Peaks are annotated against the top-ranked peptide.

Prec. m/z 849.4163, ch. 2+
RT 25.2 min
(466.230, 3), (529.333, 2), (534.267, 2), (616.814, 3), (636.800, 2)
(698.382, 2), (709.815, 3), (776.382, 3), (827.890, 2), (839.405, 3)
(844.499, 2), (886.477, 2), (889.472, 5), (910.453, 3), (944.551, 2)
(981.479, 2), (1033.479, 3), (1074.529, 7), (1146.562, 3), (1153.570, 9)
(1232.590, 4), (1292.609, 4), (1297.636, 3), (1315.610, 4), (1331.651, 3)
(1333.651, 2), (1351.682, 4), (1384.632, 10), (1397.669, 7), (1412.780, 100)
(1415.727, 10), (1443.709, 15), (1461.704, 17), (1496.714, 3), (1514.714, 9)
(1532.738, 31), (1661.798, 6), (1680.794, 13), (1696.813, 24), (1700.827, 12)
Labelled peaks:
- 466.230: y4+
- 839.405: y8+
- 1033.479: y10+
- 1146.562: y11+
- 1074.529: b10+
- 1232.590: b12+
- 1333.651: b13+
- 1461.704: b14+
- 1532.738: b15+
- 1292.609: y12-NH3+
- 534.267: b5-H2O+
- 1443.709: b14-H2O+
- 1514.714: b15-H2O+
Best match: STLSYIGHSQGTTQAF, secure
Mods: none | Elemental formula: C74H112N20O26 | Calculated monoisotopic mass: 1696.8057 Da | Explained intensity: 30% | Bonds covered: 8 of 15 | Specificity: one end was not made by the enzyme | Order taken from the database: S1-Y5, G7-H8, S9-Q10, G11-T12

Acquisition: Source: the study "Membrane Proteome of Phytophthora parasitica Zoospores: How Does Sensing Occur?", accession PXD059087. Sample organism: Phytophthora nicotianae. Sample details: material: zoospore flagella membrane fraction; time: zoospore stage; medium: V8 liquid medium, then 2% water agar for 7 days, zoospores released in water; extract: membrane-enriched (Mem-PER), SDS-PAGE gel band in-gel tryptic digest. Protease used: trypsin. What were the spectra measured on? timsTOF Pro.